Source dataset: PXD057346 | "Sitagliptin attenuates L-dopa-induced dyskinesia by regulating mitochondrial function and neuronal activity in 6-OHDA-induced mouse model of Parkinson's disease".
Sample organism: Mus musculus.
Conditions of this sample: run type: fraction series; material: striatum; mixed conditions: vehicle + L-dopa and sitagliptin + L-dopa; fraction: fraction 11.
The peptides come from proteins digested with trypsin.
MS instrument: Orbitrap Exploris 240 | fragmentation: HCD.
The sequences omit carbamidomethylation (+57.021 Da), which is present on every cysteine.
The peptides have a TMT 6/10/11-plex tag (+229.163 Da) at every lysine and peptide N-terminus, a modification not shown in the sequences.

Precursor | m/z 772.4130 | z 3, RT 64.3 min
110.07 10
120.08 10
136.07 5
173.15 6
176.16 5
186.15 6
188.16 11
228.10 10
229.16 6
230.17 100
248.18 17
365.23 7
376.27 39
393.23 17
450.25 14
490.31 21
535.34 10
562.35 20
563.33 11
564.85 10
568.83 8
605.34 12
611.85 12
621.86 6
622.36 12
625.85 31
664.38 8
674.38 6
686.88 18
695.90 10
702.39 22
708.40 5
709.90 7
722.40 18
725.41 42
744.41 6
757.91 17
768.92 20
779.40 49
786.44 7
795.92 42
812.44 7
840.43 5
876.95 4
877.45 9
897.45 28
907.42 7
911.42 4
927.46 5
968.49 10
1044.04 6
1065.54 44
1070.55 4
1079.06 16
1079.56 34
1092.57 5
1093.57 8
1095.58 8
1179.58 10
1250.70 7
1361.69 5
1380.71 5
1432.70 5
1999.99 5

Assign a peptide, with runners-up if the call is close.
YGITDKNPAGDYWK, confident

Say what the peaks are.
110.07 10 none
120.08 10 none
136.07 5 imm. Y
173.15 6 none
176.16 5 none
186.15 6 none
188.16 11 none
228.10 10 none
229.16 6 none
230.17 100 intact tag
248.18 17 none
365.23 7 a1
376.27 39 y1
393.23 17 b1
450.25 14 b2
490.31 21 none
535.34 10 a3
562.35 20 y2
563.33 11 b3
564.85 10 none
568.83 8 b6^2
605.34 12 none
611.85 12 none
621.86 6 none
622.36 12 none
625.85 31 b7^2
664.38 8 b4
674.38 6 b8^2
686.88 18 none
695.90 10 none
702.39 22 none
708.40 5 none
709.90 7 b9^2
722.40 18 none
725.41 42 y3
744.41 6 none
757.91 17 none
768.92 20 y9^2
779.40 49 b5
786.44 7 none
795.92 42 b11^2
812.44 7 none
840.43 5 y4
876.95 4 y11^2
877.45 9 b12^2
897.45 28 y5
907.42 7 none
911.42 4 none
927.46 5 none
968.49 10 y6
1044.04 6 none
1065.54 44 y7
1070.55 4 none
1079.06 16 none
1079.56 34 none
1092.57 5 none
1093.57 8 none
1095.58 8 none
1179.58 10 y8
1250.70 7 b7
1361.69 5 none
1380.71 5 none
1432.70 5 none
1999.99 5 none

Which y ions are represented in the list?
y1, y2, y3, y4, y5, y6, y7, y8, y9 and y11.